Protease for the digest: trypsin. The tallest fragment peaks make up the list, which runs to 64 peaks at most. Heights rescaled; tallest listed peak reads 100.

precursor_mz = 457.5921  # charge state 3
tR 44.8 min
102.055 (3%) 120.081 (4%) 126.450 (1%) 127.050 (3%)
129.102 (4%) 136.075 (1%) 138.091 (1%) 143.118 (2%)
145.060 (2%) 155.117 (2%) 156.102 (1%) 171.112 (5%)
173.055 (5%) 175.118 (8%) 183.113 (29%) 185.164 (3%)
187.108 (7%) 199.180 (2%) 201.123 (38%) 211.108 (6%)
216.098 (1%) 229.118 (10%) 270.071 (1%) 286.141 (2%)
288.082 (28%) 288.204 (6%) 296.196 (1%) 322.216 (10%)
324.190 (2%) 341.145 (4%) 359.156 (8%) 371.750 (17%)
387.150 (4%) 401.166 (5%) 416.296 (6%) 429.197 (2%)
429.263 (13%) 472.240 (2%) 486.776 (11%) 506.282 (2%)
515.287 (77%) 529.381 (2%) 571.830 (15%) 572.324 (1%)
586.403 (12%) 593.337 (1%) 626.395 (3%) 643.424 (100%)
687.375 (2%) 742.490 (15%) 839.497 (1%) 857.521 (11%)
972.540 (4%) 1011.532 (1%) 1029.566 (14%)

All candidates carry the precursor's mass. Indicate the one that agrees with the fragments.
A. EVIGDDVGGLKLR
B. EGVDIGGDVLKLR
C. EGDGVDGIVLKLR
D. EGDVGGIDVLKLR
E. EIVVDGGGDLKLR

Candidate A.

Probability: 99%
Fragment annotation: 175.118 is y1, 288.204 is y2, 416.296 is y3, 529.381 is y4, 586.403 is y5, 643.424 is y6, 322.216 is y6^2, 742.490 is y7, 371.750 is y7^2, 857.521 is y8, 429.263 is y8^2, 972.540 is y9, 486.776 is y9^2, 1029.566 is y10, 515.287 is y10^2, 571.830 is y11^2, 229.118 is b2, 626.395 is y6-NH3, 506.282 is y10-H2O^2, 211.108 is b2-H2O, 324.190 is b3-H2O, 102.055 is a1, 201.123 is a2, 143.118 is internal-IG-CO, 145.060 is internal-GD-CO, 171.112 is internal-IG, 173.055 is internal-GD, 286.141 is internal-IGD, 288.082 is internal-GDD, 387.150 is internal-GDDV, 401.166 is internal-IGDD